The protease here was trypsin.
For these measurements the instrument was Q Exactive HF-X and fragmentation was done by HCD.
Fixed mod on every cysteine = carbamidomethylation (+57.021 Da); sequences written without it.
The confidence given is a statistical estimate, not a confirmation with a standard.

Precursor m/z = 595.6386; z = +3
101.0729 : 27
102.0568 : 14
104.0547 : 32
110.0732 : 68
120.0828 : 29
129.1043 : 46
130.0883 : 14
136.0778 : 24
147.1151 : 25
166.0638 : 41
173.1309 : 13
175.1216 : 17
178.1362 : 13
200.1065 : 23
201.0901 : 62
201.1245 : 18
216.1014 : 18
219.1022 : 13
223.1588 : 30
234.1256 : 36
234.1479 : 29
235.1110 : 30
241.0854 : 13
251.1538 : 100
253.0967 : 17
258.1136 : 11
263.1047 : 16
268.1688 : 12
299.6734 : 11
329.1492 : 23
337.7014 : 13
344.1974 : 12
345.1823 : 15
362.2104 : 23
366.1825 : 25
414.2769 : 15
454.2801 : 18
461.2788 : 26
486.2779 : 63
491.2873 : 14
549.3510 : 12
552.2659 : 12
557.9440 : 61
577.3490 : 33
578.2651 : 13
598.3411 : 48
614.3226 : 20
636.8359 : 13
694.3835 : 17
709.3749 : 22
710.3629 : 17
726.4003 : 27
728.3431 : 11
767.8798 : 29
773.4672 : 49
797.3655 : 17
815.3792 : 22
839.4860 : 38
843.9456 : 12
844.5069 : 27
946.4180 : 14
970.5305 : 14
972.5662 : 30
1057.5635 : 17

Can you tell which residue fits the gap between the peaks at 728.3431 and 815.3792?
They sit 87.0361 apart, and that matches serine (S) (residue mass 87.0320).

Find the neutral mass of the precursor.
Result 1783.894 Da; calc: (m/z − 1.00728) × 3.

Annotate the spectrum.
y1+ = 147.1151, y2+ = 234.1479, y3+ = 362.2104, y4+ = 461.2788, y5+ = 598.3411, y5++ = 299.6734, y6+ = 726.4003, y7+ = 839.4860, y8+ = 970.5305, y9+ = 1057.5635, y11++ = 636.8359, y12++ = 710.3629, y13++ = 767.8798, y14+++ = 557.9440, b2+ = 251.1538, b3+ = 366.1825, b6+ = 728.3431, b7+ = 815.3792, b8+ = 946.4180, y1-H2O+ = 129.1043, y1-NH3+ = 130.0883, y3-H2O+ = 344.1974, y3-NH3+ = 345.1823, y6-NH3+ = 709.3749, b7-H2O+ = 797.3655, a2+ = 223.1588, int SQ = 216.1014, int FS = 235.1110, int HD = 253.0967, int DF = 263.1047, imm. Q = 101.0729, imm. M = 104.0547, imm. H = 110.0732, imm. F = 120.0828

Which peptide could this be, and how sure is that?
LHDFSQSMLQHVQSK (0.99)
Probable second peptide in the scan: KVSVYPVAQEA [z=2] - y2+ = 219.1022, b4+ = 414.2769, y6+ = 614.3226, b7+ = 773.4672, b8+ = 844.5069, b9+ = 972.5662